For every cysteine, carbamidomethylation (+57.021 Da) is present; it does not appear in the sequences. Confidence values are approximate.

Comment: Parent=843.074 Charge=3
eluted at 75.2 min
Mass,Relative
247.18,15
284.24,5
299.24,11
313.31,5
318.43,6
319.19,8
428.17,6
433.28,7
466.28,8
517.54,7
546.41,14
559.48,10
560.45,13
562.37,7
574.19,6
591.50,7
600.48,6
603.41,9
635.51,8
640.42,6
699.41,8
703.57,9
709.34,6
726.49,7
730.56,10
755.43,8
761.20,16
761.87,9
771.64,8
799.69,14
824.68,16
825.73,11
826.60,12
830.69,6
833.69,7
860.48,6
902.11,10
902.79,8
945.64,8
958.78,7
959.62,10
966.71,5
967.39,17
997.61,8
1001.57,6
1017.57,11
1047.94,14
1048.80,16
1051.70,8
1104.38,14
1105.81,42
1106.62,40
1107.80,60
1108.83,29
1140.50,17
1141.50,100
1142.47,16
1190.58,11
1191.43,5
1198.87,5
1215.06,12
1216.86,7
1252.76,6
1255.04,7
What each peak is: {"635.51": "y10(2+)", "902.11": "y14(2+)", "966.71": "y15(2+)", "1047.94": "y16(2+)", "1105.81": "y17(2+)", "1141.50": "y18(2+)", "761.20": "y18(3+)", "1215.06": "y19(2+)", "247.18": "b2", "433.28": "b4", "1017.57": "b8"}
Hits:
#1 VFADYEEYIKCQDKVSELYK | 0.99
Mods: only the fixed ones; Chemical formula: C115H171N25O37S; Monoisotopic mass: 2526.1988 Da; Backbone bonds with an ion: 8 of 19

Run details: Protease: trypsin. Fragment masses are of low resolution, good to about 0.5 m/z.